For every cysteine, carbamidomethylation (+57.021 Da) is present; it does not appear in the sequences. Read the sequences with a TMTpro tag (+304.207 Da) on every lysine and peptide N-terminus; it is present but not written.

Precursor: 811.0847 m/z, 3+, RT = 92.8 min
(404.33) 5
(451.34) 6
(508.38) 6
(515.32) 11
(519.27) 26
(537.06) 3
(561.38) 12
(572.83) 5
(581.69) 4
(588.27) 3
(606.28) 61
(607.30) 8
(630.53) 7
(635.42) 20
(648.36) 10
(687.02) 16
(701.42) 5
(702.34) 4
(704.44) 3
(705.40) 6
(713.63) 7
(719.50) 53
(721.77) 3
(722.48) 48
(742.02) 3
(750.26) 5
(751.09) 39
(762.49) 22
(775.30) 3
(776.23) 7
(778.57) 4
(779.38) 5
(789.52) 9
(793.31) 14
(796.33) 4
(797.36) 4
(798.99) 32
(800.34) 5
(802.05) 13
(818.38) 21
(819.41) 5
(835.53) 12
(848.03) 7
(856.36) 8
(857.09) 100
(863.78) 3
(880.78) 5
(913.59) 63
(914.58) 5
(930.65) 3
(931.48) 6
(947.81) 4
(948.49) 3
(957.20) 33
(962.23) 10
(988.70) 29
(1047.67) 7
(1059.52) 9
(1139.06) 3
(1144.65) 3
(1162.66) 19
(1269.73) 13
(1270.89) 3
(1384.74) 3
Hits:
#1 GAGASGGPSTDPLAGLVLSDNDR - almost certain, 99%
Formula: C95[13C]7H168N28[15N]2O38
Bond coverage: 14 of 22
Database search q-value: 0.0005
Protein match: Mitogen-activated protein kinase 7 (MAPK7, Q13164)
Taxon: Homo sapiens
Neutral mass: 2430.232 Da
Order taken from the database: G1-A4, P8-T10, P12-L13, N21-R23
Annotation:
(404.33) 5 "y3"
(451.34) 6 "?"
(508.38) 6 "?"
(515.32) 11 "?"
(519.27) 26 "y4"
(537.06) 3 "?"
(561.38) 12 "b4"
(572.83) 5 "b11-H2O++"
(581.69) 4 "?"
(588.27) 3 "y5-H2O"
(606.28) 61 "y5"
(607.30) 8 "y5 isotope"
(630.53) 7 "?"
(635.42) 20 "y12++"
(648.36) 10 "b5"
(687.02) 16 "b13++"
(701.42) 5 "y6-H2O"
(702.34) 4 "?"
(704.44) 3 "?"
(705.40) 6 "b6"
(713.63) 7 "?"
(719.50) 53 "y6"
(721.77) 3 "?"
(722.48) 48 "b14++"
(742.02) 3 "b15-H2O++"
(750.26) 5 "?"
(751.09) 39 "b15++"
(762.49) 22 "b7"
(775.30) 3 "?"
(776.23) 7 "?"
(778.57) 4 "?"
(779.38) 5 "?"
(789.52) 9 "?"
(793.31) 14 "?"
(796.33) 4 "?"
(797.36) 4 "?"
(798.99) 32 "?"
(800.34) 5 "y7-H2O"
(802.05) 13 "?"
(818.38) 21 "y7"
(819.41) 5 "y7 isotope"
(835.53) 12 "y16++"
(848.03) 7 "b17-H2O++"
(856.36) 8 "?"
(857.09) 100 "b17++"
(863.78) 3 "?"
(880.78) 5 "?"
(913.59) 63 "b18++"
(914.58) 5 "?"
(930.65) 3 "?"
(931.48) 6 "y8"
(947.81) 4 "?"
(948.49) 3 "?"
(957.20) 33 "b19++"
(962.23) 10 "?"
(988.70) 29 "y9"
(1047.67) 7 "b10"
(1059.52) 9 "y10"
(1139.06) 3 "?"
(1144.65) 3 "b11-H2O"
(1162.66) 19 "b11"
(1269.73) 13 "y12"
(1270.89) 3 "y12 isotope"
(1384.74) 3 "y13"

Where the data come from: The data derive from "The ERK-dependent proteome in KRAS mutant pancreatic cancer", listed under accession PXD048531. Sample species: Homo sapiens. Experimental condition: material: cultured cells; health: pancreatic ductal adenocarcinoma (KRAS mutant); extract: total peptides (global proteome); multiplexed conditions: SCH772984 1 uM vs vehicle (DMSO), 1 h and 24 h; fraction: 15. Digestion of the proteins employed trypsin. Note that the data were acquired on Orbitrap Fusion Lumos with CID fragmentation. Expect fragment mass errors of up to 0.5 m/z.